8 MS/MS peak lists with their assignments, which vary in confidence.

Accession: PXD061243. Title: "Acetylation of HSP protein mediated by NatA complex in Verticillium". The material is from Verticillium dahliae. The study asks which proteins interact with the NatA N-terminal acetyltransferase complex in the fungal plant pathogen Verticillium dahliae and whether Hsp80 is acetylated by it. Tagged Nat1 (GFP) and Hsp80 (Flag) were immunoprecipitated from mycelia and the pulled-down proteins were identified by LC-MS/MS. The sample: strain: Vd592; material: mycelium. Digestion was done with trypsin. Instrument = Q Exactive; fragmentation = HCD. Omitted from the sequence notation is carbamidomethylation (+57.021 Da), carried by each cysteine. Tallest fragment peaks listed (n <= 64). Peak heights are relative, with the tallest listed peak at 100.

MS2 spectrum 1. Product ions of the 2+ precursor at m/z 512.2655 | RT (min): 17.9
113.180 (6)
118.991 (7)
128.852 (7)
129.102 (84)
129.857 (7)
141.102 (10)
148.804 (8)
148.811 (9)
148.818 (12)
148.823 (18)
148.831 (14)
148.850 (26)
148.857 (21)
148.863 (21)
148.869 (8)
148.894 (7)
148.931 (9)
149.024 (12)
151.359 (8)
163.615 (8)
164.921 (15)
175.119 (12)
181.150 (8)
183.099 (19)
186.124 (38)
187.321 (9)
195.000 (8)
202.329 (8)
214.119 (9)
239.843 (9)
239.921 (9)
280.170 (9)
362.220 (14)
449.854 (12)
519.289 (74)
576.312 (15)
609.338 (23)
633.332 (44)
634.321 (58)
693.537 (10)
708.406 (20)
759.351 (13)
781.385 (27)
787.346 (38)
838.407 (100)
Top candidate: GKGFN[+0.9840]GVTSR
How sure: 95%
Peak assignments: y1 = 175.119; b2 = 186.124; y5 = 519.289; y6 = 634.321; y7 = 781.385; y8 = 838.407

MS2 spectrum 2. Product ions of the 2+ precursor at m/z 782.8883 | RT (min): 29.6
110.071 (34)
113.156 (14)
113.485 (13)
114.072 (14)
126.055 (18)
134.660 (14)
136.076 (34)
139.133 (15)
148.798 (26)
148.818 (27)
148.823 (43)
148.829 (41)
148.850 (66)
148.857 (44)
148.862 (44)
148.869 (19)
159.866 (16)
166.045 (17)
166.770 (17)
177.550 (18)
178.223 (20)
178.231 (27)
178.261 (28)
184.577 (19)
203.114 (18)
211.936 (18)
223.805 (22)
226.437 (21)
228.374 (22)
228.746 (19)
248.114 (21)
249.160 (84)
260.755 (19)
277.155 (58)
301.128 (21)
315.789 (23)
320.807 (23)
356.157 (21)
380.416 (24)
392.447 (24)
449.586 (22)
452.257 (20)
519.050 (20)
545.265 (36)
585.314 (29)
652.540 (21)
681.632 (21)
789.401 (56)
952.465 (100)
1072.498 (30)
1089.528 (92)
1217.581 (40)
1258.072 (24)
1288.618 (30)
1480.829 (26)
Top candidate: YLAQHYNYHLSR
How sure: 90%
Peak assignments: immonium H = 110.071; immonium Y = 136.076; a2 = 249.160; b2 = 277.155; y8(2+) = 545.265; y6 = 789.401; y7 = 952.465; y8-17 = 1072.498; y8 = 1089.528; y9 = 1217.581; y10 = 1288.618

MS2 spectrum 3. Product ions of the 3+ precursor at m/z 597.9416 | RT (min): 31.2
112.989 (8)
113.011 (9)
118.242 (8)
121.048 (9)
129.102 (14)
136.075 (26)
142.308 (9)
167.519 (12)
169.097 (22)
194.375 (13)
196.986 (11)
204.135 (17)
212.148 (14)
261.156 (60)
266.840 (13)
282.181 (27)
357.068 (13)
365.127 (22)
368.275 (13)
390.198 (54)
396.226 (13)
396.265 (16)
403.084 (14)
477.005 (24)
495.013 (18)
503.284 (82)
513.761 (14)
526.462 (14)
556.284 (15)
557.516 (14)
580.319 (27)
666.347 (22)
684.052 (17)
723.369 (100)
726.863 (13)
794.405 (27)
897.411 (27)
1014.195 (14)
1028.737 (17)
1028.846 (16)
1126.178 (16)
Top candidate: QITSNM[+15.9949]FCAGYLEGGK
How sure: 90%
Peak assignments: y1-18 = 129.102; immonium Y = 136.075; y2 = 204.135; y3 = 261.156; y4 = 390.198; y5 = 503.284; y6 = 666.347; y7 = 723.369; y8 = 794.405

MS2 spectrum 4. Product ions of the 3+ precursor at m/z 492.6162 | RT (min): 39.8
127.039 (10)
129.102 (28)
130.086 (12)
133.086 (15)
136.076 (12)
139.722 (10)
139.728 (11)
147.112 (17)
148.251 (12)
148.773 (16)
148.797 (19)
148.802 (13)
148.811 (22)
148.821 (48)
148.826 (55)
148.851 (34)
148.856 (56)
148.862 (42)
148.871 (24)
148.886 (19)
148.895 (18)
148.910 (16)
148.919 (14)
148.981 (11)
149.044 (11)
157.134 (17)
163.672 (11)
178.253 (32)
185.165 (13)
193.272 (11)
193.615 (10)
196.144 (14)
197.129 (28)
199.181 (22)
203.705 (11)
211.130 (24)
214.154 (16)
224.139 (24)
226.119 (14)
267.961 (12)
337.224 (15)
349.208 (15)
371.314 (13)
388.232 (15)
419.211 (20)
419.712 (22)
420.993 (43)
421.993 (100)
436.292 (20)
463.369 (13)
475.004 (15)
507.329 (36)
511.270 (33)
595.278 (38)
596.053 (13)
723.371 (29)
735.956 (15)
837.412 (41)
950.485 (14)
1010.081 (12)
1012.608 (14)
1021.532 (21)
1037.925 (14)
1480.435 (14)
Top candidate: QLIVAINKMDTTK via the M+1 peak
How sure: 99%
Peak assignments: y1-18 = 129.102; y1-17 = 130.086; y1 = 147.112; a2 = 214.154; b2-18 = 224.139; b3-18 = 337.224; y3 = 349.208; y7(2+) = 419.211; y7(2+) M+1 = 419.712; b4-18 = 436.292; b5-18 = 507.329; y9(2+) = 511.270; y5 = 595.278; y6 = 723.371; y7 = 837.412; y8 = 950.485; y9 = 1021.532

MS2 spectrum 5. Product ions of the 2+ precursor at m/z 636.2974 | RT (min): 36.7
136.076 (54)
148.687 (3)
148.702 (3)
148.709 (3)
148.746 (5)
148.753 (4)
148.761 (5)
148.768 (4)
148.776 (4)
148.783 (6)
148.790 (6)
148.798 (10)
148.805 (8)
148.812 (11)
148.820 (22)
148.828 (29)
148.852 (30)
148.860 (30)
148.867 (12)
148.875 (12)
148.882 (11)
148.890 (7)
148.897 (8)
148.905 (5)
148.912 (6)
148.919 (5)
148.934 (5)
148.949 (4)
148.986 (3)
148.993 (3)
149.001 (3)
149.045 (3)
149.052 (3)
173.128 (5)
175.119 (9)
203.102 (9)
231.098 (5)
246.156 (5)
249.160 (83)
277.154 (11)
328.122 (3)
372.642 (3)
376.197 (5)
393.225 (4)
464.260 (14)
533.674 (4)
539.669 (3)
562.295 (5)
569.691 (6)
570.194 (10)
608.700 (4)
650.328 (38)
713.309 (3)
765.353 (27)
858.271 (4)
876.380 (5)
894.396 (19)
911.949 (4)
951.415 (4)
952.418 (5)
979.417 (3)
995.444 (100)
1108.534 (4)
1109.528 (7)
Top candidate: YITEDGEAFAR
How sure: 99%
Peak assignments: immonium Y = 136.076; y1 = 175.119; internal TE-28 = 203.102; internal TE = 231.098; y2 = 246.156; a2 = 249.160; b2 = 277.154; y3-17 = 376.197; y3 = 393.225; y4 = 464.260; y6 = 650.328; y7 = 765.353; y8-18 = 876.380; y8 = 894.396; y9 = 995.444; y10 = 1108.534

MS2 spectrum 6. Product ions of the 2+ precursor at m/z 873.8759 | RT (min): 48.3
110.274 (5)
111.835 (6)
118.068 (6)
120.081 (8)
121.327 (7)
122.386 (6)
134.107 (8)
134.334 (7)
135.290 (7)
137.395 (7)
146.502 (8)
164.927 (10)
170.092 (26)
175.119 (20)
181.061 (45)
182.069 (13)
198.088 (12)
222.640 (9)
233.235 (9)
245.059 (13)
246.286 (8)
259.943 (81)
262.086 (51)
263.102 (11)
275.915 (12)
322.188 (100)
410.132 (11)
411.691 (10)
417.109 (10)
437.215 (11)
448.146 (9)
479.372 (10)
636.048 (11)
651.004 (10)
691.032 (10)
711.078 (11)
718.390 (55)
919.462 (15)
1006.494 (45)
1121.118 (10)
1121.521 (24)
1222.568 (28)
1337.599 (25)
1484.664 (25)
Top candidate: NM[+15.9949]FDTDSSNPALDFR via the M+1 peak
How sure: 99%
Peak assignments: immonium F = 120.081; y1 = 175.119; b2-64 = 198.088; b2-17 = 245.059; b2 = 262.086; internal FD = 263.102; y2 = 322.188; y3 = 437.215; y6 = 718.390; y8 = 919.462; y9 = 1006.494; y10 = 1121.521; y11 = 1222.568; y12 = 1337.599; y13 = 1484.664

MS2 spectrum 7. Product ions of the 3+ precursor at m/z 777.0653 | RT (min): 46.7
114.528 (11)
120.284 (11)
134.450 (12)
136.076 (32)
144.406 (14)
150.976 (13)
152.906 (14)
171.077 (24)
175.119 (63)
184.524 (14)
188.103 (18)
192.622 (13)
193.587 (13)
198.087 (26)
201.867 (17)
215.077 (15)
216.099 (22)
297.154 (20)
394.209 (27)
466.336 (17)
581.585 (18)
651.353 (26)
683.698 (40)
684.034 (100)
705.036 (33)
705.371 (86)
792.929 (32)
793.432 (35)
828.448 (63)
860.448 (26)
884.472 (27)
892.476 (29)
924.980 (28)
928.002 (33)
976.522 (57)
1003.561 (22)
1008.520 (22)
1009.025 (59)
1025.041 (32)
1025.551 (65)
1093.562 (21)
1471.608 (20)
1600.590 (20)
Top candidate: QSPPAQAGSM[+15.9949]PTRPVFGLSLDR via the M+1 peak
How sure: 55%
Peak assignments: y1 = 175.119; a2 = 188.103; b2-18 = 198.087; b2 = 216.099; y20(3+) = 705.036; y20(3+) M+1 = 705.371; y16-64(2+) = 828.448; y16(2+) = 860.448; y19-64(2+) = 976.522; y9 = 1003.561; y19(2+) = 1008.520; y19(2+) M+1 = 1009.025

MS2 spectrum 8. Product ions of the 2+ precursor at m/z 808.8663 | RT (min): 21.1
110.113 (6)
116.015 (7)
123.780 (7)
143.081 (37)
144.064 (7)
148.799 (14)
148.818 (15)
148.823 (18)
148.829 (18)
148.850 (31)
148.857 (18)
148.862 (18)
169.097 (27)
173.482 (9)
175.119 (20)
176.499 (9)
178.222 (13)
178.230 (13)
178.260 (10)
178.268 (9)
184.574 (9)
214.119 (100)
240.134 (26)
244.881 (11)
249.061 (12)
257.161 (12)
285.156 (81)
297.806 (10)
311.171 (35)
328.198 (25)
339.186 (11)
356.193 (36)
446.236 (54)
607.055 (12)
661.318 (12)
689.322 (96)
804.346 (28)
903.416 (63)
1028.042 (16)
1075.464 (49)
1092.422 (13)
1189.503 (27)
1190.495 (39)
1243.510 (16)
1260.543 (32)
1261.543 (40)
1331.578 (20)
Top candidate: AAAAAANGDVN[+0.9840]GADAAER via the M+1 peak
How sure: 65%
Not ruled out: AAAAAAN[+0.9840]GDVN[+0.9840]GADAAER (25%)
The 1 Da shift has two readings: isotope or deamidation.
Peak assignments for the first candidate: b2 = 143.081; y1 = 175.119; b3 = 214.119; a4 = 257.161; b4 = 285.156; a5 = 328.198; b5 = 356.193; y4 = 446.236; y7 = 689.322; y8 = 804.346; y9 = 903.416; y11 = 1075.464; y12 = 1189.503; y13-17 = 1243.510; y13 = 1260.543; y13 M+1 = 1261.543; y14 = 1331.578